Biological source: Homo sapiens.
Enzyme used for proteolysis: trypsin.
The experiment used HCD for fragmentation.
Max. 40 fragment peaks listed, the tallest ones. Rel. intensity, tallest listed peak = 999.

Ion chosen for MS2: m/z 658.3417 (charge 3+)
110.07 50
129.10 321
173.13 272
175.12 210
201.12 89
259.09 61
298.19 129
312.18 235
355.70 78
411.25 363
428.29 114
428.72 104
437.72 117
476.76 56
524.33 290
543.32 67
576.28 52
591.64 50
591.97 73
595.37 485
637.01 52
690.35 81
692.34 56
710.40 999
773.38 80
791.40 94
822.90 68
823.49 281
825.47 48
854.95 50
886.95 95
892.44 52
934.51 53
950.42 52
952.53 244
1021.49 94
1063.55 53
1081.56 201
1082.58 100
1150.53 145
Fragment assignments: y1 at 175.12, y2 at 312.18, y3 at 411.25, y4 at 524.33, y5 at 595.37, y5 2+ at 298.19, y6 at 710.40, y6 2+ at 355.70, y7 at 823.49, y8 at 952.53, y8 2+ at 476.76, y9 at 1081.56, y13 2+ at 773.38, y14 2+ at 822.90, y15 2+ at 886.95, y15 3+ at 591.64, b2 at 201.12, b4 at 428.29, b5 at 543.32, b6 at 690.35, b7 at 791.40, b8 at 892.44, b9 at 1021.49, b10 at 1150.53, y8-H2O at 934.51, y9-H2O at 1063.55, y15-CH4SO 2+ at 854.95, b8-H2O 2+ at 437.72, a2 at 173.13, parent-CH4SO 3+ at 637.01, EE internal at 259.09, imm(H) at 110.07, y15 3+ isotope at 591.97
Candidates, best first:
  SLKVDM[Oxidation]TTEEIDALVHR - confident
Monoisotopic mass: 1971.9935 Da
Matched intensity: 88%
Bond coverage: 15 of 16
Species: Homo sapiens
Measured neutral mass: 1972.003 Da